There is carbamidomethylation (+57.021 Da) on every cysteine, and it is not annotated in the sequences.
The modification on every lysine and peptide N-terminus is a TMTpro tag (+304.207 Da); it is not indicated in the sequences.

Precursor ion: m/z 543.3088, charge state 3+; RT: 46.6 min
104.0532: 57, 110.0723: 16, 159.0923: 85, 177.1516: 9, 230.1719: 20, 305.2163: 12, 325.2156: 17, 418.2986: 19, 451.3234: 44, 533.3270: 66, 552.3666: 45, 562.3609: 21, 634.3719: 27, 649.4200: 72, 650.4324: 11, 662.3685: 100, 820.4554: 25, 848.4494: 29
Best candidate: LDEWMPTK
Estimated probability: 99%
Other possibilities: n/a
PTMs: only the fixed ones | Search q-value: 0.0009 | Source protein: Large ribosomal subunit protein mL39 (Mrpl39, Q9JKF7) | Measured neutral mass: 1626.905 Da | Order not fixed by the main ion series: none
Explained peaks:
104.0532: 57 <imm(M)>, 110.0723: 16 <?>, 159.0923: 85 <imm(W)>, 177.1516: 9 <?>, 230.1719: 20 <?>, 305.2163: 12 <intact tag>, 325.2156: 17 <y3(2+)>, 418.2986: 19 <b1>, 451.3234: 44 <y1>, 533.3270: 66 <b2>, 552.3666: 45 <y2>, 562.3609: 21 <?>, 634.3719: 27 <a3>, 649.4200: 72 <y3>, 650.4324: 11 <?>, 662.3685: 100 <b3>, 820.4554: 25 <a4>, 848.4494: 29 <b4>

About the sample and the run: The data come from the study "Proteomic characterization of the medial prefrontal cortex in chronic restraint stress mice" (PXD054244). Sample organism: Mus musculus. Conditions of this sample: material: medial prefrontal cortex. Digested with trypsin. Instrument = Orbitrap Fusion Lumos.